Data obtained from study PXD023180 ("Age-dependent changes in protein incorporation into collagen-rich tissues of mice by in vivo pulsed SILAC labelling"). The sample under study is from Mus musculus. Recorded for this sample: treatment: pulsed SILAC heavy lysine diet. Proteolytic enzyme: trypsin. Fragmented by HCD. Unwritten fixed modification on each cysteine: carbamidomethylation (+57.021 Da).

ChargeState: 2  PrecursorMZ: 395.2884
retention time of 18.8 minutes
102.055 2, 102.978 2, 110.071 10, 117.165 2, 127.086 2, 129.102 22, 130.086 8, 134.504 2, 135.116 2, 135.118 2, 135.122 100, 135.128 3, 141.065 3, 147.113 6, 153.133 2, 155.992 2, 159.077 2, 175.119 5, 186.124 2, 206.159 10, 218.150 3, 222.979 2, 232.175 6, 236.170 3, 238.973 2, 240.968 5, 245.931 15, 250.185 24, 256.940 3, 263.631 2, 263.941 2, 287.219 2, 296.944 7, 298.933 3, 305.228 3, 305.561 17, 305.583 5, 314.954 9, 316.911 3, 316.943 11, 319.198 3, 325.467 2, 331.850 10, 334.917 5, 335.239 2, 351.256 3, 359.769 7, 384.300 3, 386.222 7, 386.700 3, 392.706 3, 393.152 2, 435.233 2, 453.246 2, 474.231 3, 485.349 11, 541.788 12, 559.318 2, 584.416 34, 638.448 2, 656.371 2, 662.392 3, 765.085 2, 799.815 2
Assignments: 153.13 (y1), 250.19 (y2), 384.30 (y3), 485.35 (y4), 584.42 (y5), 359.77 (y6^2), 206.16 (b2), 305.23 (b3), 135.12 (y1-H2O), 232.18 (y2-H2O), 351.26 (y6-NH3^2), 287.22 (b3-H2O), 335.24 (internal K[Label:13C(6)]VT)
Candidates, best first:
  AK[Label:13C(6)]VTK[Label:13C(6)]PK[Label:13C(6)] (99%)
Modifications: a heavy SILAC label on K2, a heavy SILAC label on K5 and a heavy SILAC label on K7
Calculated mass: 788.5618 Da
Error: +0.6 ppm
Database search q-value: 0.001
Measured neutral mass: 788.562 Da